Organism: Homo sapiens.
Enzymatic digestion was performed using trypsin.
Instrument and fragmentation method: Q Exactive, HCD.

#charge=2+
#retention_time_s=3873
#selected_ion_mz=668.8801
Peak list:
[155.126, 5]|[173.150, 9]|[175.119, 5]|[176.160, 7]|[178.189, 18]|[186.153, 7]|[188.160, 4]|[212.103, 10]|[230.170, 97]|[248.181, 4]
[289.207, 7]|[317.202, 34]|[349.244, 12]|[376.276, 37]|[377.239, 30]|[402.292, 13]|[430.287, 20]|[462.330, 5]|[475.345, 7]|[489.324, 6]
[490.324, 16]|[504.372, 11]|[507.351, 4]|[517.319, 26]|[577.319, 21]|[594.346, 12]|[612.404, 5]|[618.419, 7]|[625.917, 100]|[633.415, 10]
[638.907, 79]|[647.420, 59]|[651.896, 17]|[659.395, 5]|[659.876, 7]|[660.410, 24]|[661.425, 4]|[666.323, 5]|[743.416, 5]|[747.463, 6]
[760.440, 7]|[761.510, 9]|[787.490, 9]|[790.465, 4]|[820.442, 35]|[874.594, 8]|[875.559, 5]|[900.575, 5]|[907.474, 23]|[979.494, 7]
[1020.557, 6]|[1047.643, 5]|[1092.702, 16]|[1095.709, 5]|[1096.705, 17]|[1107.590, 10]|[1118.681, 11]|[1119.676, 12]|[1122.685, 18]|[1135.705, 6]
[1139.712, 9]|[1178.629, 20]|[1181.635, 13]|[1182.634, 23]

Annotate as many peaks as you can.
y1 376.28, y2 594.35, y4 820.44, y5 907.47, y6 1020.56, b1 317.20, b2 430.29, b3 517.32, b5 743.42, y2-NH3 577.32, a1 289.21, a2 402.29, a3 489.32, p-H2O 2+ 659.88, tag ion 230.17

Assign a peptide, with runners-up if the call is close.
{"(tmt)-SISPEW(diox)K(tmt)": "90%"}

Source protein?
Unconventional myosin-Ic (MYO1C, O00159), residues 862 to 868.

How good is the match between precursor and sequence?
+1.2 ppm, based on a calculated m/z of 668.8793.